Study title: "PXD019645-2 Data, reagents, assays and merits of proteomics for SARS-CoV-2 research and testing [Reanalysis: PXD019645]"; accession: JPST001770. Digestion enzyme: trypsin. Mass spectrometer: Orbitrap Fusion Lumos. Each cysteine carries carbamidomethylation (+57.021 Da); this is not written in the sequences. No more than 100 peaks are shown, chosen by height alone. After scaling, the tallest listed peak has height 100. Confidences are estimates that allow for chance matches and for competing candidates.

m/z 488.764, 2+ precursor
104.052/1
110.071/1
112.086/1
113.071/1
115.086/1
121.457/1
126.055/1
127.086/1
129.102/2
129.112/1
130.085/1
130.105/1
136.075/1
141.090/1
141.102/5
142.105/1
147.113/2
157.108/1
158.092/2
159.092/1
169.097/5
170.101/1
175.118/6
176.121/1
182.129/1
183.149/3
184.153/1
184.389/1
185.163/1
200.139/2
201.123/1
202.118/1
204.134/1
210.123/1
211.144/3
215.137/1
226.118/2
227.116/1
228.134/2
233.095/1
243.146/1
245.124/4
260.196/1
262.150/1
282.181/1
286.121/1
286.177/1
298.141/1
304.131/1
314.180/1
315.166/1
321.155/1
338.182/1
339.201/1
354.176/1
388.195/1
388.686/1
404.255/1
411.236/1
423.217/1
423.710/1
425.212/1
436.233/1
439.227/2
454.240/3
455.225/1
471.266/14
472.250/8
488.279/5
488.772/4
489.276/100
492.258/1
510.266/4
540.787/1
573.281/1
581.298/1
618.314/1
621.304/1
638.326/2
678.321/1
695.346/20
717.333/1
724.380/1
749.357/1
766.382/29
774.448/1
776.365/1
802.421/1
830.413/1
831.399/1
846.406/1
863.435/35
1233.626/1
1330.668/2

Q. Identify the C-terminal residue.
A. R, that is, arginine.

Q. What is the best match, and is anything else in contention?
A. LPAGQATYR (confidence 0.99)

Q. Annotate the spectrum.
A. 863.435 [y8]; 766.382 [y7]; 695.346 [y6]; 175.118 [y1]; 141.102 [PA-CO internal]; 169.097 [PA internal]; 510.266 [y4]; 211.144 [b2]; 183.149 [a2]; 638.326 [y5]; 226.118 [PAG internal]; 439.227 [y3]; 158.092 [y1-NH3]; 678.321 [y6-NH3]; 354.176 [PAGQ internal]; 749.357 [y7-NH3]; 423.710 [y8-NH3++]; 112.086 [immonium R-NH3]; 136.075 [immonium Y]; 282.181 [b3]; 846.406 [y8-NH3]; 423.217 [y8-H2O++]; 492.258 [y4-H2O]; 338.182 [y2]; 321.155 [y2-NH3]; 425.212 [PAGQA internal]; 157.108 [y1-H2O]; 339.201 [b4]; 129.112 [immonium R]; 170.101 [PA internal M+1]; 142.105 [PA-CO internal M+1]; 176.121 [y1 M+1]; 184.153 [a2 M+1]

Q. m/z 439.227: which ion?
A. The peak at m/z 439.227 is assigned to y3, which represents the last 3 residues (TYR), charge 1+.

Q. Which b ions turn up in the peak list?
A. b2, b3 and b4.

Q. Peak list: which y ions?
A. y1, y2, y3, y4, y5, y6, y7 and y8.